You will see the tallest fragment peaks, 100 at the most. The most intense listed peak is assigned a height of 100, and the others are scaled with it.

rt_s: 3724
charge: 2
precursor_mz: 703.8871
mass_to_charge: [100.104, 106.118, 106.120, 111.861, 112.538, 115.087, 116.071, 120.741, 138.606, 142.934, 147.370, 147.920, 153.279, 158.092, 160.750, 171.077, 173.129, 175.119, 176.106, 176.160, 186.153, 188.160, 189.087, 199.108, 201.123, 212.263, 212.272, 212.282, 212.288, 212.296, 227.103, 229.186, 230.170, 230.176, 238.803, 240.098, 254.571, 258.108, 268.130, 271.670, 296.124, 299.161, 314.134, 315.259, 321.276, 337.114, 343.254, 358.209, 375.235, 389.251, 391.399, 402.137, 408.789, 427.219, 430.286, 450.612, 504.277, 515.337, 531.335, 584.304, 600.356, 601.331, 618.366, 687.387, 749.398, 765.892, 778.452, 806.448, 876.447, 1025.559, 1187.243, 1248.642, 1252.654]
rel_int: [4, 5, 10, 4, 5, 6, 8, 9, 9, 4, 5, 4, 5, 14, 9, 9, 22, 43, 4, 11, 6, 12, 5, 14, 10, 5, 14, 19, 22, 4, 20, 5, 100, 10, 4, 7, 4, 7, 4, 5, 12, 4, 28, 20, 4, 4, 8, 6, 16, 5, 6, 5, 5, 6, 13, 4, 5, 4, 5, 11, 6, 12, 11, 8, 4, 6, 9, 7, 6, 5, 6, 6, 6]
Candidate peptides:
1. (tmt)-LSTSSTPESIR (99%)
Mods: a TMT 6/10/11-plex tag on the N-terminus; Molecular formula: C56[13C]4H104N15[15N]O22; Explained intensity: 47%; Bond coverage: 8 of 10; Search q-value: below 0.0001; Protein: GM01918p (HP1b, Q95SE0); Location: 65-75; Species: Drosophila melanogaster; Stretches of unproven order: S5-T6, S9-I10
Fragment assignments: 175.119 y1 +R, 375.235 y3 +SI, 504.277 y4 +E, 601.331 y5 +P, 876.447 y8 +SST, 343.254 b1 +(tmt)-L, 430.286 b2 +S, 531.335 b3 +T, 618.366 b4 +S, 806.448 b6 +ST, 158.092 y1-NH3, 358.209 y3-NH3, 584.304 y5-NH3, 600.356 b4-H2O, 687.387 b5-H2O, 315.259 a1, 778.452 a6, 296.124 internal-PES-H2O, 314.134 internal-PES, 427.219 internal-PESI, 230.170 tag ion

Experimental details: Species of origin: Drosophila melanogaster. Conditions of this sample: material: whole embryos; time: 3-5 h after egg laying (post-MZT); extract: iPOND streptavidin pull-down of EdU-labelled nascent chromatin; multiplexed conditions: EdU pulse and thymidine chase replicates. Digestion protease: trypsin. Dissociation method: HCD.